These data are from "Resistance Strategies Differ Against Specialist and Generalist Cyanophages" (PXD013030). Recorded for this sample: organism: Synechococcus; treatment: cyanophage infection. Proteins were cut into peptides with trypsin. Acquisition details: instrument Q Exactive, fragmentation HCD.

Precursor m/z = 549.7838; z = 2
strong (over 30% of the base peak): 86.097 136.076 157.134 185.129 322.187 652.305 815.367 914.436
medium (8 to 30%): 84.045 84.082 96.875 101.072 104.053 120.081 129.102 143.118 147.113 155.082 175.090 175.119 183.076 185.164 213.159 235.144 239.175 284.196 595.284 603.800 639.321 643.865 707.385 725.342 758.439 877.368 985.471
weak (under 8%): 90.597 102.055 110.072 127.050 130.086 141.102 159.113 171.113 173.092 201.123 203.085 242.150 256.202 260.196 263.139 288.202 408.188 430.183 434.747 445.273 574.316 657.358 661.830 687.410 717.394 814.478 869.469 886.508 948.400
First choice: LAVYGGTDFR, 0.99
Mass error: +2.3 ppm
Share of listed intensity explained: 64%
Stretches of unproven order: G6-D8
Ions assigned: y1 (175.119), y2 (322.187), y5 (595.284), y6 (652.305), y7 (815.367), y7++ (408.188), y8 (914.436), y9 (985.471), b2 (185.129), b3 (284.196), a2 (157.134), a3 (256.202), AV-CO internal (143.118), AV internal (171.113), VY-CO internal (235.144), VY internal (263.139), imm. L/I (86.097), imm. F (120.081), imm. Y (136.076)